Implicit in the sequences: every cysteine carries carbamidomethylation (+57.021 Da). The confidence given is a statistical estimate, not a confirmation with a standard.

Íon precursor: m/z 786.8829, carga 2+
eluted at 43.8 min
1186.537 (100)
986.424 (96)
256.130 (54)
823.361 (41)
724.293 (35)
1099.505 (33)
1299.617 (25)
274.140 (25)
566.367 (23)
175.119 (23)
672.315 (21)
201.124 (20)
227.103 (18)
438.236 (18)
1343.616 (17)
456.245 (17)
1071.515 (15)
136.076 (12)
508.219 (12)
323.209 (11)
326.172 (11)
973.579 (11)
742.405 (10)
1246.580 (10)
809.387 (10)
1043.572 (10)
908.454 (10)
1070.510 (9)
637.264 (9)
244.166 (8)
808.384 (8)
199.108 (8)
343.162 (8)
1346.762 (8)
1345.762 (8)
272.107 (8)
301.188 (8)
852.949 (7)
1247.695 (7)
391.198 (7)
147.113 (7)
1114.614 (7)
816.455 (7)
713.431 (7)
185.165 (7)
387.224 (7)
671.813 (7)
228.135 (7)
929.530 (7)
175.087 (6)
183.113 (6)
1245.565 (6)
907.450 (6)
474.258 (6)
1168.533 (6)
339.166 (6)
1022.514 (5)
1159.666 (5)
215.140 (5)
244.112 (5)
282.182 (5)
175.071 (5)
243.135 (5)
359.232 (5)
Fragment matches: 175.119: y1, 508.219: y4, 637.264: y5, 724.293: y6, 823.361: y7, 986.424: y8, 1099.505: y9, 1186.537: y10, 1299.617: y11, 175.071: b2, 274.140: b3, 387.224: b4, 474.258: b5, 1168.533: y10-H2O, 256.130: b3-H2O, 456.245: b5-H2O, 359.232: a4, 183.113: int. IS-H2O, 201.124: int. IS, 136.076: immonium Y
Possible identities: {"SSVISIYVSESMDR": "99%"}
Monoisotopic mass: 1571.7501 Da
Precursor mass error: +0.7 ppm
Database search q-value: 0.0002
From protein: Desmoglein-2 (DSG2, Q14126)
Protein positions: 390-403
Species: Homo sapiens
Precursor neutral mass: 1571.751 Da

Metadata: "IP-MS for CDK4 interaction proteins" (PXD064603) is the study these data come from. Derived from Homo sapiens. Flag immunoprecipitation-mass spectrometry was used to find proteins that interact with CDK4, seeking deubiquitinases that control CDK4 stability. HEK-293T cells were transfected with Flag-tagged CDK4 or an empty Flag vector and the anti-Flag pull-downs were compared. Conditions of this sample: strain: HEK-293T; material: cells; genotype: Flag-CDK4 overexpression; treatment: anti-Flag immunoprecipitation; time: 48 h after transfection; extract: Flag M2-agarose pull-down, SDS-PAGE. Protease used: trypsin. The peptide ions were fragmented by HCD; the mass spectrometer was Orbitrap Fusion Lumos.